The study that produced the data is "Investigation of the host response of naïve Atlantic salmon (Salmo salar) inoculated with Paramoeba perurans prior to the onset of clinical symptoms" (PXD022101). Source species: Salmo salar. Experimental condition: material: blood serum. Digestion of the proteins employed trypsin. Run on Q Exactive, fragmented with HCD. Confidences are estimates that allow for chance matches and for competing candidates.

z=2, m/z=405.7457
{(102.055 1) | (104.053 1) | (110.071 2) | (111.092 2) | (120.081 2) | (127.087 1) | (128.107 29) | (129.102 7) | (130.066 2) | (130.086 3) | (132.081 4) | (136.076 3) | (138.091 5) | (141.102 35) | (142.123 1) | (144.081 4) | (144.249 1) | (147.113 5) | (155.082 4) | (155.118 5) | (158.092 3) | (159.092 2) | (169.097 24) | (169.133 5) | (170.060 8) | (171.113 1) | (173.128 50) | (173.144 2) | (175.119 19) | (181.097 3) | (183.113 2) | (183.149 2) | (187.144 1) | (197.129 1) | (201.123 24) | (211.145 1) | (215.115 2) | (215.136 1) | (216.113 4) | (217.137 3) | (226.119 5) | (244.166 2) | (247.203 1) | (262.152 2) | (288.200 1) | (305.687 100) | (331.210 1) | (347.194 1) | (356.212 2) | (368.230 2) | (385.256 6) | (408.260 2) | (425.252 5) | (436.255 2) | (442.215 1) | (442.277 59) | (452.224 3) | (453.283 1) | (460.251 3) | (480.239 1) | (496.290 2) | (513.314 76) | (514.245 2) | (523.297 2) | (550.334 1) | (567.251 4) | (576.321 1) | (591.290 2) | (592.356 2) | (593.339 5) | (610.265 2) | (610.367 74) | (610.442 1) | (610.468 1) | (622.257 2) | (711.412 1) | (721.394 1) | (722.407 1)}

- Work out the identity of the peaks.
  127.09 int GP-CO; 141.10 int PA-CO; 155.08 int GP; 158.09 y1-NH3; 169.10 int PA; 173.13 a2; 175.12 y1; 183.11 b2-H2O; 183.15 int PL-CO; 201.12 b2; 211.15 int PL; 226.12 int PAG; 288.20 y2; 305.69 y6^2; 356.21 y7^2; 368.23 y3-NH3; 385.26 y3; 425.25 y4-NH3; 436.26 int PAGPL; 442.28 y4; 496.29 y5-NH3; 513.31 y5; 593.34 y6-NH3; 610.37 y6; 711.41 y7

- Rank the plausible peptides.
  VTPAGPLR (almost certain, 99%)

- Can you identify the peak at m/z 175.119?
  Assignment for m/z 175.119: y1, i.e. the last residue (R), charge 1+.

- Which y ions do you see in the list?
  y1, y2, y3, y4, y5, y6 and y7.

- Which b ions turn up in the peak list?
  b2.

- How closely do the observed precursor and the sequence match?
  m/z calculated: 405.7452. Resulting error: +1.1 ppm.